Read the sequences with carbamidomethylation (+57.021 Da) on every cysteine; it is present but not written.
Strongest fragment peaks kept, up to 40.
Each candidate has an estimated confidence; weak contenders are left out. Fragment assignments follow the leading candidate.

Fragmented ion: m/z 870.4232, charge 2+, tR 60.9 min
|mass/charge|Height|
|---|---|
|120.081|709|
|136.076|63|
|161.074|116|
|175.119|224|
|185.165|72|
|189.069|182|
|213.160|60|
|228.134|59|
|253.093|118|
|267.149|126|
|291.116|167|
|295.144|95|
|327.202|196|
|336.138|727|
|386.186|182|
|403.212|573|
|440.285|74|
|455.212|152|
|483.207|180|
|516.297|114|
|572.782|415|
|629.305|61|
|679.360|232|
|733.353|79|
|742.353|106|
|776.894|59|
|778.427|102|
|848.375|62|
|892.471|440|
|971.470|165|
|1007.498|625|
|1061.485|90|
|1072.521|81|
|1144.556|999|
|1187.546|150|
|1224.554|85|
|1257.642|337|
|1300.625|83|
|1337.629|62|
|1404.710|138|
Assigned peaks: 175.119 y1 | 403.212 y3 | 516.297 y4 | 679.360 y5 | 778.427 y6 | 892.471 y7 | 1007.498 y8 | 1144.556 y9 | 572.782 y9²⁺ | 1257.642 y10 | 1404.710 y11 | 189.069 b2 | 336.138 b3 | 483.207 b4 | 733.353 b6 | 848.375 b7 | 1061.485 b9 | 1224.554 b10 | 1337.629 b11 | 386.186 y3-NH3 | 161.074 a2 | 455.212 a4 | 253.093 internal HD | 267.149 internal FF-CO | 295.144 internal FF | 120.081 imm(F) | 136.076 imm(Y)
Possible identities: {"GMFFIHDNVYIPMR": 0.99}
Modifications: none
Theoretical neutral mass: 1738.8324 Da
Error: -0.3 ppm
Explained intensity: 84%
Cleavages seen: 11 of 13
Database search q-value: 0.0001
Residues whose order the peaks leave open: G1-M2, P12-M13

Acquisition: Sample details: organism: Metallosphaera javensis; material: whole cells; treatment: none (host monoculture). Enzymatic digestion was performed using trypsin. For these measurements the instrument was Orbitrap Exploris 480 and fragmentation was done by HCD.